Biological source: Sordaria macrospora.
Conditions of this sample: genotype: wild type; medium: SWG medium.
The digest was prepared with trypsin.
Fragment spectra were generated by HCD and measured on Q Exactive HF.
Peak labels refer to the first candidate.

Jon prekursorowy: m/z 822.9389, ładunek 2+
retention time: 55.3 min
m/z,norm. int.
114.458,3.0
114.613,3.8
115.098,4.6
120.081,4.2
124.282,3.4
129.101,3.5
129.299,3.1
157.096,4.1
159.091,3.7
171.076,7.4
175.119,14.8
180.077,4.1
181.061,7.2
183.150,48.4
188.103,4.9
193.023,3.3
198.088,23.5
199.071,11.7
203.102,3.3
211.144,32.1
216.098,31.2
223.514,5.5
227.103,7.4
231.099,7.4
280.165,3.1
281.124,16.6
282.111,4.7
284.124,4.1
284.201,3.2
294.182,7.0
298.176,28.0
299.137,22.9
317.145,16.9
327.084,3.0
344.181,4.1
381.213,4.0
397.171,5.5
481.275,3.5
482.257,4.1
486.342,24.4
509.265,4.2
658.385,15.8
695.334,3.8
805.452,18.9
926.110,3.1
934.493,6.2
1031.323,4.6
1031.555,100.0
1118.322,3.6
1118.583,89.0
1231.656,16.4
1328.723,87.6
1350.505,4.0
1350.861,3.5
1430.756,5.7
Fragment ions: y1 +R 175.119, y4 +LVV 486.342, y6 +GD 658.385, y7 +F 805.452, y8 +E 934.493, y9 +P 1031.555, y10 +S 1118.583, y11 +I 1231.656, y12 +P 1328.723, b2 +QS 216.098, b3 +T 317.145, b2-H2O 198.088, b2-NH3 199.071, b3-H2O 299.137, b4-NH3 397.171, b5-H2O 509.265, a2 188.103, internal-PI-CO 183.150, internal-PI 211.144, internal-PE 227.103, internal-PIS-H2O 280.165, internal-PIS 298.176, immonium F 120.081
Ranked matches:
1. QSTPISPEFGDLVVR (prob. 99%)
Theoretical neutral mass: 1643.8519 Da; Error: +6.9 ppm; Share of listed intensity explained: 80%; Backbone bonds with an ion: 10 of 14; Source protein: Aspartate-semialdehyde dehydrogenase (SMACR_01246, A0A8S8ZET6); Order taken from the database: Q1-S2, G10-D11, L12-V14